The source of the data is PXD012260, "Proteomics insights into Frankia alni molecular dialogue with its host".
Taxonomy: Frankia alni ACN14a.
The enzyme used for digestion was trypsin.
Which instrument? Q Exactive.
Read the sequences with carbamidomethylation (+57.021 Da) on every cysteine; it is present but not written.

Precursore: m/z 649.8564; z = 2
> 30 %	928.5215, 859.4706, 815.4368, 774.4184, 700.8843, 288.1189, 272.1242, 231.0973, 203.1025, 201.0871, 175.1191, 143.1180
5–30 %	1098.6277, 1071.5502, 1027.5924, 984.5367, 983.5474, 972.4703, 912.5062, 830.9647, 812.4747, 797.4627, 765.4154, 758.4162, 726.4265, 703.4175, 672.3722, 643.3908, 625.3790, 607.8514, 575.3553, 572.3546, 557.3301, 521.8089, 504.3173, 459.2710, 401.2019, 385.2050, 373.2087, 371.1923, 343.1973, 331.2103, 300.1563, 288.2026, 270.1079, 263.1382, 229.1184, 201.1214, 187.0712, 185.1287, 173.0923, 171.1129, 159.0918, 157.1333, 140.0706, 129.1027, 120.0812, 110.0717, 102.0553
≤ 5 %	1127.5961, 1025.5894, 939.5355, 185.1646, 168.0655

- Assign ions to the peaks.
  175.12 = y1+; 331.21 = y3+; 459.27 = y4+; 572.35 = y5+; 643.39 = y6+; 758.42 = y7+; 815.44 = y8+; 928.52 = y9+; 1027.59 = y10+; 1098.63 = y11+; 201.09 = b2+; 272.12 = b3+; 371.19 = b4+; 173.09 = a2+; 343.20 = a4+; 300.16 = int(EAV); 102.06 = E immonium

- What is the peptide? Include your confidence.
  AEAVLGDALQGVR
Confidence: almost certain
Other candidates: none
Probably mixed in: GLGSAWTSLHLR, charge 2, m/z 649.35; its peaks: 171.11 = b2+; 288.20 = y2+; 625.38 = y5+; 726.43 = y6+; 912.51 = y7+; 983.55 = y8+; 1127.60 = y10+